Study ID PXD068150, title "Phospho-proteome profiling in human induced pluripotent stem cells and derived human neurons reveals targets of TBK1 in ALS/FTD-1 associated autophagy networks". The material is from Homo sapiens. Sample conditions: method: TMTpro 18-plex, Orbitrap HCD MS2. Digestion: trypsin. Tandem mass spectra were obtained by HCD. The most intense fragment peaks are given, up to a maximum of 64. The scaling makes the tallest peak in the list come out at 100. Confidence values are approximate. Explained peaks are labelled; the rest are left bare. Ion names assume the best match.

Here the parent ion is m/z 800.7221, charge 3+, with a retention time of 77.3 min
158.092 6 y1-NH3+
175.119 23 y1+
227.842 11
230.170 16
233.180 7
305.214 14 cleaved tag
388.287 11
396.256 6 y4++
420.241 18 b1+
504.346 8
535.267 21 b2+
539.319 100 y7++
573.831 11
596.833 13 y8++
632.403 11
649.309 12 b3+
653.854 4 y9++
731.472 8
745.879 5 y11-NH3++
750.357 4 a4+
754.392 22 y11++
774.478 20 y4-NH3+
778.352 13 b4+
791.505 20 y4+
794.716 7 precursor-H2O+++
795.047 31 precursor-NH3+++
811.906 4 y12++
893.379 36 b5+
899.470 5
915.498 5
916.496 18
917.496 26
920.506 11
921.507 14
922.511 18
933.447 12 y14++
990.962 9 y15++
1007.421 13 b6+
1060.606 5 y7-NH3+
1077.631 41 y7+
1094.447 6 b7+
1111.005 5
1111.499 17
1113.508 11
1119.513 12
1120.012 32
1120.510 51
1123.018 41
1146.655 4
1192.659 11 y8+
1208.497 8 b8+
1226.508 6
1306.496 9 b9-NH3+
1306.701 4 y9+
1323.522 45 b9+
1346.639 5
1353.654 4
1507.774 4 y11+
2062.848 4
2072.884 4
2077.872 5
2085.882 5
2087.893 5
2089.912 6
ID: [TMTpro]-DDNEDNSNDGTQPSK[TMTpro]R
Reliability: 99%
Formula: C83[13C]14H156N26[15N]4O40
Explained intensity: 58%
Bonds covered: 11 of 15
Protein: PHD finger protein 10 (PHF10, Q8WUB8)
Protein positions: 30-45
Protein's organism: Homo sapiens